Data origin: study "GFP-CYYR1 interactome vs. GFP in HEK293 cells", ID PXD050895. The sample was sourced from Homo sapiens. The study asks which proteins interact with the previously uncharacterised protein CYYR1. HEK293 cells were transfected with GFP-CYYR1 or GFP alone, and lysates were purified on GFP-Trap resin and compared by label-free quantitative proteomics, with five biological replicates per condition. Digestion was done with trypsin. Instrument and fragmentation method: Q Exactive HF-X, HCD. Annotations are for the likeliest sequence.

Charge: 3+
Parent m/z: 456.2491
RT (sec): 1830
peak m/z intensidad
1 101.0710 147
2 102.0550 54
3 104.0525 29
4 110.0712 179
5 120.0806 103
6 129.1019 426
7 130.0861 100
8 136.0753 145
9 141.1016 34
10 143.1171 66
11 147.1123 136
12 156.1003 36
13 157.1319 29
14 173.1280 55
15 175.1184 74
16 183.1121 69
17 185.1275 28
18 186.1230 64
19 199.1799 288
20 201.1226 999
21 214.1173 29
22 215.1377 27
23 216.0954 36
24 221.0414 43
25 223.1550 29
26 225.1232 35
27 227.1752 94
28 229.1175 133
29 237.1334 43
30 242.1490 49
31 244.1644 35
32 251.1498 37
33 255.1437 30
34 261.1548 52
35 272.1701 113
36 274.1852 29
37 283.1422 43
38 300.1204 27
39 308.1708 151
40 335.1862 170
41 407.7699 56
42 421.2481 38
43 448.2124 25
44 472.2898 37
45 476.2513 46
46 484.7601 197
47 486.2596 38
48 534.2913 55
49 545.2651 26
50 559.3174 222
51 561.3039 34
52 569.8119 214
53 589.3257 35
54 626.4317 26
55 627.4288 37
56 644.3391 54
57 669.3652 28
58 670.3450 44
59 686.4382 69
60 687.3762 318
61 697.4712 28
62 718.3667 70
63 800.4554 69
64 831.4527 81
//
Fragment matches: 201.1226 -> a2, 129.1019 -> y1-H2O, 569.8119 -> y10^2, 484.7601 -> y8^2, 110.0712 -> H immonium, 308.1708 -> int AVH, 147.1123 -> y1, 229.1175 -> b2, 130.0861 -> y1-NH3, 831.4527 -> y7, 718.3667 -> y6, 534.2913 -> y9^2, 102.0550 -> E immonium, 261.1548 -> y2, 476.2513 -> y8-NH3^2, 589.3257 -> y5, 561.3039 -> y10-NH3^2
Peptide candidates:
1. DLAVHLEAEKNK, 0.99
Molecular formula: C59H99N17O20 | Calculated mass: 1365.7252 Da | Precursor error: +0.2 ppm | Matched intensity: 48% | Cleavages seen: 8 of 11 | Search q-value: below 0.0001 | Taxon: Homo sapiens | Stretches of unproven order: D1-L2, A8-K10